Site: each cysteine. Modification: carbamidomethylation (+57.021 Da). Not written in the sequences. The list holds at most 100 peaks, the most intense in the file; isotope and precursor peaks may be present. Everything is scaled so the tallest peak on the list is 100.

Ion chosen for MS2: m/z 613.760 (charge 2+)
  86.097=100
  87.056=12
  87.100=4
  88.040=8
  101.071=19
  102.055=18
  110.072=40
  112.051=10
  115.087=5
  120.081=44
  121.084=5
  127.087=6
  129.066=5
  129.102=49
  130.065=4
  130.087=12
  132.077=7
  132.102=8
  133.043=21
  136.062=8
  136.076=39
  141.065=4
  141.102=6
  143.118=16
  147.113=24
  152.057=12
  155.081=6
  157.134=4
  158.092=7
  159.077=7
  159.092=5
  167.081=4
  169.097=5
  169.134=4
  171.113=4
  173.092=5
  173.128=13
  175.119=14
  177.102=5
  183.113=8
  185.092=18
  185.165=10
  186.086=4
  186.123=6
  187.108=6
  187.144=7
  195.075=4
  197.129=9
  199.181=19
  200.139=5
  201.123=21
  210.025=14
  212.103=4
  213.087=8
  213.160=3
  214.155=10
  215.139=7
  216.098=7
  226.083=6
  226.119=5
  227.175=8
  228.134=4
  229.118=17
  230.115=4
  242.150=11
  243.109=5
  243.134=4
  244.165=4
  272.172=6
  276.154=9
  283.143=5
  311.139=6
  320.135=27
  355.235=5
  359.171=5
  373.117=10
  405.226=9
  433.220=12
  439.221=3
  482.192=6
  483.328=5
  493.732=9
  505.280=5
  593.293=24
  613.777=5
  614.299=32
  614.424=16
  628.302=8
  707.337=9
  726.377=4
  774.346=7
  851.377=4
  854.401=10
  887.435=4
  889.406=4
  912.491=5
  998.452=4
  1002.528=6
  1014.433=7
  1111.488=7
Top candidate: DPCFNPGYEK
P(correct): 0.99
Formula: C54H75N13O18S
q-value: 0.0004
Protein match: Ectonucleoside triphosphate diphosphohydrolase 1 (Entpd1, P55772)
Residues: 279-288
Organism: Mus musculus
Assignments:
* 87.06 = N immonium
* 88.04 = a1
* 102.06 = E immonium
* 120.08 = F immonium
* 121.08 = F immonium 13C
* 129.10 = y1-H2O
* 130.09 = y1-NH3
* 133.04 = C(cam) immonium
* 136.08 = Y immonium
* 147.11 = y1
* 185.09 = a2
* 195.08 = b2-H2O
* 213.09 = b2
* 276.15 = y2
* 359.17 = internal FNP
* 373.12 = b3
* 439.22 = y3
* 593.29 = y5
* 707.34 = y6
* 854.40 = y7
* 1014.43 = y8
* 1111.49 = y9

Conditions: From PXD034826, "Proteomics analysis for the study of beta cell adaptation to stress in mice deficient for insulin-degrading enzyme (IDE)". The sample material stems from Mus musculus. For digestion, trypsin was used. The peptides were measured on timsTOF. Charge deconvolution was applied to those fragments whose charge was readable.